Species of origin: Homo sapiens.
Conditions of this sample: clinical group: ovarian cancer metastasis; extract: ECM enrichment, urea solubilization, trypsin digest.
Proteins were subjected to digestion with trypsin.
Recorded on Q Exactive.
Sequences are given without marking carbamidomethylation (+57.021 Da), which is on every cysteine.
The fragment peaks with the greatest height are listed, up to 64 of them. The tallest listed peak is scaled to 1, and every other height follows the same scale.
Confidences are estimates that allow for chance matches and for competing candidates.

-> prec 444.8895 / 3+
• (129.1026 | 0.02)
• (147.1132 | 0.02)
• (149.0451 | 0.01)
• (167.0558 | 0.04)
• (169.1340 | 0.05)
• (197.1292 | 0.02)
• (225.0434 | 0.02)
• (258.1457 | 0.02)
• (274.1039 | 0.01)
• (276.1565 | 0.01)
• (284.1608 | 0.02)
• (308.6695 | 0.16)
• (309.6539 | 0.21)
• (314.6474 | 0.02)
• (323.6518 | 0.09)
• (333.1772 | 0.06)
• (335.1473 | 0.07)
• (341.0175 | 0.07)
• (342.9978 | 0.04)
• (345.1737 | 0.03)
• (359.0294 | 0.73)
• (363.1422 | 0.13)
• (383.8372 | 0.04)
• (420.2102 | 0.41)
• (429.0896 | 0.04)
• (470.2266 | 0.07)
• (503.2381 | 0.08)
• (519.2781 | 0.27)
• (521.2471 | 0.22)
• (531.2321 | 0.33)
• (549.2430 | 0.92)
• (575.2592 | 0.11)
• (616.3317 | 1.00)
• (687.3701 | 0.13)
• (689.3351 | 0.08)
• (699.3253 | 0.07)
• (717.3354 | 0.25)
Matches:
1. SVHN[-17.0265]GAPAPVSGEK	leaning
Peak annotations:
• (129.1026 | 0.02) "y(1)-H2O"
• (147.1132 | 0.02) "y(1)"
• (149.0451 | 0.01) "?"
• (167.0558 | 0.04) "?"
• (169.1340 | 0.05) "int(PV-CO)"
• (197.1292 | 0.02) "int(PV)"
• (225.0434 | 0.02) "?"
• (258.1457 | 0.02) "y(2)-H2O"
• (274.1039 | 0.01) "int(SGE)"
• (276.1565 | 0.01) "y(2)"
• (284.1608 | 0.02) "int(PVS)"
• (308.6695 | 0.16) "y(6)²⁺"
• (309.6539 | 0.21) "?"
• (314.6474 | 0.02) "b(7)-H2O²⁺"
• (323.6518 | 0.09) "b(7)²⁺"
• (333.1772 | 0.06) "y(3)"
• (335.1473 | 0.07) "?"
• (341.0175 | 0.07) "?"
• (342.9978 | 0.04) "?"
• (345.1737 | 0.03) "?"
• (359.0294 | 0.73) "?"
• (363.1422 | 0.13) "int(HN[-17.0265]GA)"
• (383.8372 | 0.04) "?"
• (420.2102 | 0.41) "y(4)"
• (429.0896 | 0.04) "?"
• (470.2266 | 0.07) "int(PVSGE)"
• (503.2381 | 0.08) "?"
• (519.2781 | 0.27) "y(5)"
• (521.2471 | 0.22) "a(6)"
• (531.2321 | 0.33) "b(6)-H2O"
• (549.2430 | 0.92) "b(6)"
• (575.2592 | 0.11) "?"
• (616.3317 | 1.00) "y(6)"
• (687.3701 | 0.13) "y(7)"
• (689.3351 | 0.08) "a(8)"
• (699.3253 | 0.07) "b(8)-H2O"
• (717.3354 | 0.25) "b(8)"